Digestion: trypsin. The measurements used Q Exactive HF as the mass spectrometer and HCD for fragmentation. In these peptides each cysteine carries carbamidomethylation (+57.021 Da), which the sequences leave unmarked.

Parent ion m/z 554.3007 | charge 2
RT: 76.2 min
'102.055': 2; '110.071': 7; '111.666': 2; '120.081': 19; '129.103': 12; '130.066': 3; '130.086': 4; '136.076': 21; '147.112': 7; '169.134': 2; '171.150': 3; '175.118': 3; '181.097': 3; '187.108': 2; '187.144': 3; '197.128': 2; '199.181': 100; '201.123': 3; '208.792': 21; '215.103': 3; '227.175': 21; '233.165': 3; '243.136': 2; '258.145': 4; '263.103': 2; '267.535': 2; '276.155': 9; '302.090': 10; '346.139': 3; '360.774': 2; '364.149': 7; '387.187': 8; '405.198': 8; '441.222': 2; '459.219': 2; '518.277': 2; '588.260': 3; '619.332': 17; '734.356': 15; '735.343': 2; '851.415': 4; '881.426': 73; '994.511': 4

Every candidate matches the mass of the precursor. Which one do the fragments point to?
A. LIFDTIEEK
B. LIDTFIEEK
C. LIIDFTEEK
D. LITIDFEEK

The answer is LIFDTIEEK, option A. Matched b and y fragment ions: 10 for A, 8 for B, 7 for C and 7 for D.

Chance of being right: 0.99
Fragment matches: 199.18: a2, 881.43: y7, 227.18: b2, 120.08: imm F, 619.33: y5, 734.36: y6, 129.10: y1-H2O, 276.16: y2, 405.20: y3, 387.19: y3-H2O, 364.15: int(FDT), 147.11: y1, 994.51: y8, 258.15: y2-H2O, 130.09: y1-NH3, 346.14: int(FDT-H2O), 243.14: int(IE), 441.22: y7(2+), 518.28: y4, 102.06: imm E, 263.10: int(FD)